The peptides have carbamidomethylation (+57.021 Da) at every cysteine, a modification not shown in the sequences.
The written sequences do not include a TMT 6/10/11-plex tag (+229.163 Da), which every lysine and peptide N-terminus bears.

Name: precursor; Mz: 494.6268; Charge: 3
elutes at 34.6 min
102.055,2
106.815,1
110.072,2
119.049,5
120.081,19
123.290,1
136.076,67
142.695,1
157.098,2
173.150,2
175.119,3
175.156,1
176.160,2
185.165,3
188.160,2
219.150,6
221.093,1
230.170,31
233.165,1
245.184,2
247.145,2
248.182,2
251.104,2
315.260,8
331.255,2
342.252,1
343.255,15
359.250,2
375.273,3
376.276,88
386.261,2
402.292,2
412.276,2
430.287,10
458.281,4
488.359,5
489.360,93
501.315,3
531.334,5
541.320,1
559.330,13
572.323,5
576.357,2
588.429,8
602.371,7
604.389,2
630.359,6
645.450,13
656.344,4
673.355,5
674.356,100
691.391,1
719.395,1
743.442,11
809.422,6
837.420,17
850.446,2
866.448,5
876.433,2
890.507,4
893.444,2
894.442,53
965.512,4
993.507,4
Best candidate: LSEDYGVLK (0.99)
Cleavages seen: 8 of 8
From protein: Peroxiredoxin-2 (PRDX2, P32119)
Residues: 111-119
Marked peaks: {"102.055": "imm E", "136.076": "imm Y", "157.098": "internal-GV", "221.093": "internal-YG", "230.170": "intact tag", "245.184": "y2++", "315.260": "a1", "343.255": "b1", "359.250": "y1-NH3", "376.276": "y1", "402.292": "a2", "412.276": "b2-H2O", "430.287": "b2", "489.360": "y2", "531.334": "a3", "541.320": "b3-H2O", "559.330": "b3", "588.429": "y3", "645.450": "y4", "656.344": "b4-H2O", "674.356": "b4", "809.422": "a5", "837.420": "b5", "866.448": "a6", "876.433": "b6-H2O", "894.442": "b6", "965.512": "a7", "993.507": "b7"}

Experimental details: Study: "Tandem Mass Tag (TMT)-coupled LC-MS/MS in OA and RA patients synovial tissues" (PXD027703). Origin (species): Homo sapiens. Sample details: run type: fraction series; material: synovial tissue; mixed groups: rheumatoid arthritis pools and osteoarthritis pools; extract: high pH reversed-phase peptide fraction. The protease used was trypsin. Fragmentation: HCD; instrument: Q Exactive.